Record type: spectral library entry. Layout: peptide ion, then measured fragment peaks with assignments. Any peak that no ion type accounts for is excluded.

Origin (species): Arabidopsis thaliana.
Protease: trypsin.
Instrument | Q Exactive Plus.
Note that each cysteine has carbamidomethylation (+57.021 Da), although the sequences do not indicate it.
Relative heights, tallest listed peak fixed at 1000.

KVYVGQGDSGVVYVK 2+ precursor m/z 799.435
(101.107;64) "a1"
(129.103;1000) "y1-H2O"
(130.086;154) "y1-NH3"
(136.076;485) "Imm-Y"
(147.112;368) "y1"
(200.176;76) "a2"
(210.160;62) "b2-H2O"
(228.170;152) "b2"
(235.143;253) "int. VY-CO"
(246.182;271) "y2"
(263.139;228) "int. VY"
(363.237;55) "a3"
(373.221;86) "b3-H2O"
(391.234;154) "b3"
(409.244;316) "y3"
(462.310;150) "a4"
(490.300;174) "b4"
(508.308;148) "y4"
(675.388;47) "b6"
(751.442;132) "y7"
(847.437;51) "b8"
(923.494;178) "y9"
(991.482;81) "b10"
(1051.522;58) "y10"
(1090.554;183) "b11"
(1108.573;469) "y11"
(1189.614;230) "b12"
(1207.641;179) "y12"
(1352.684;105) "b13"
(1370.699;235) "y13"
(1469.777;47) "y14"
Confidence: 99%

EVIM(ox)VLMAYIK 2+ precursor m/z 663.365
(102.055;138) "a1"
(129.102;424) "y1-H2O"
(130.086;207) "y1-NH3"
(136.076;375) "Imm-Y"
(147.112;402) "y1"
(201.122;1000) "a2"
(211.108;152) "b2-H2O"
(219.116;194) "int. M(ox)V-CO"
(229.118;754) "b2"
(247.111;140) "int. M(ox)V"
(260.196;222) "y2"
(261.126;306) "int. IM(ox)"
(324.194;354) "b3-H2O"
(342.203;112) "b3"
(360.194;194) "int. VIM(ox)"
(423.259;213) "y3"
(471.227;344) "b4-H2O"
(479.234;123) "int. LMAY"
(494.300;240) "y4"
(625.341;374) "y5"
(738.423;566) "y6"
(837.480;588) "y7"
(984.531;321) "y8"
(1033.614;119) "y9-CH4SO"
Confidence: 99%